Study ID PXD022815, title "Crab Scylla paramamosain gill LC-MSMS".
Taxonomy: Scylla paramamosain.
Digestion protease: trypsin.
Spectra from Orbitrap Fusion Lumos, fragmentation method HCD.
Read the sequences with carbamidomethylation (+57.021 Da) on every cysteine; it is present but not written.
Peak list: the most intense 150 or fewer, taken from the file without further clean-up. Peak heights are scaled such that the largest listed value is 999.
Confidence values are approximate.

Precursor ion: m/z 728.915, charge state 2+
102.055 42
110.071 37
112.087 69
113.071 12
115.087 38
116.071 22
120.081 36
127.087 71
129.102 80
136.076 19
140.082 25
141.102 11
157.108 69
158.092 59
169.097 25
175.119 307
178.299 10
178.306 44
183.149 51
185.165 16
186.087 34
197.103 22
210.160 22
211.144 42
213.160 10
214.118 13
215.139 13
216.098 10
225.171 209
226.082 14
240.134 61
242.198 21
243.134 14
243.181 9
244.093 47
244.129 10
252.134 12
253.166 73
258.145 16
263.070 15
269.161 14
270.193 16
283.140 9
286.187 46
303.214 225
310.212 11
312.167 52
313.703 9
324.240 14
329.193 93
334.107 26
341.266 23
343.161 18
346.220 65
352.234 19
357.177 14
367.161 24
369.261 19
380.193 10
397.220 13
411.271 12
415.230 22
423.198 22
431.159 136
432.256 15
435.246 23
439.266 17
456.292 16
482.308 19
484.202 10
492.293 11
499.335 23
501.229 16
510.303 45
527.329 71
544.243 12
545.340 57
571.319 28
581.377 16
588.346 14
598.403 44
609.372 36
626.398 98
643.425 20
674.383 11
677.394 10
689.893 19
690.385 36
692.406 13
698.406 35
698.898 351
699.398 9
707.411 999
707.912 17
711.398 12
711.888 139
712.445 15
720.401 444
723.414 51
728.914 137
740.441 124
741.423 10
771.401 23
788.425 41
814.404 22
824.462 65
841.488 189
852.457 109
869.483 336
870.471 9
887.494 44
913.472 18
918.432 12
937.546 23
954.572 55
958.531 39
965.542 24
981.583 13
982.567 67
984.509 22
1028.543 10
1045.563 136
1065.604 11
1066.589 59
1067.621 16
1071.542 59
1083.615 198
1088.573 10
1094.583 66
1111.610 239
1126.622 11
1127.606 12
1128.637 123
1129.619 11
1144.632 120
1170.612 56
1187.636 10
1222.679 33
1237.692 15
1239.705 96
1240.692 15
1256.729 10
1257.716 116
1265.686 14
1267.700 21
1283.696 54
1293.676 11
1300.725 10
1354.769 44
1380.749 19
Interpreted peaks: 175.12 -> y(1) | 346.22 -> y(2) | 588.35 -> y(4) | 1088.57 -> y(9) | 1187.64 -> y(10) | 1300.73 -> y(11) | 270.19 -> b(2) | 369.26 -> b(3) | 456.29 -> b(4) | 527.33 -> b(5) | 626.40 -> b(6) | 313.70 -> b(6)++ | 740.44 -> b(7) | 869.48 -> b(8) | 435.25 -> b(8)++ | 982.57 -> b(9) | 1111.61 -> b(10) | 157.11 -> y(1)-H2O | 158.09 -> y(1)-NH3 | 329.19 -> y(2)-NH3 | 571.32 -> y(4)-NH3 | 814.40 -> y(6)-NH3 | 913.47 -> y(7)-NH3 | 984.51 -> y(8)-NH3 | 1071.54 -> y(9)-NH3 | 1170.61 -> y(10)-NH3 | 1283.70 -> y(11)-NH3 | 253.17 -> b(2)-NH3 | 352.23 -> b(3)-NH3 | 439.27 -> b(4)-NH3 | 510.30 -> b(5)-NH3 | 609.37 -> b(6)-NH3 | 723.41 -> b(7)-NH3 | 852.46 -> b(8)-NH3 | 965.54 -> b(9)-NH3 | 1094.58 -> b(10)-NH3 | 1265.69 -> b(11)-NH3 | 242.20 -> a(2) | 341.27 -> a(3) | 499.34 -> a(5) | 598.40 -> a(6) | 712.45 -> a(7) | 841.49 -> a(8) | 954.57 -> a(9) | 1083.62 -> a(10) | 720.40 -> prec-NH3++ | 728.91 -> prec++ | 240.13 -> int(VSA-H2O) | 258.15 -> int(VSA) | 343.16 -> int(VNE) | 357.18 -> int(NEI) | 102.06 -> E immonium | 112.09 -> R-NH3 immonium
First choice: RLVSAVNEIEK[Carbamyl]R, strong
Modified residues: carbamylation on K11
Intensity explained: 45%
Cleavages seen: 11 of 11
Neutral mass: 1455.815 Da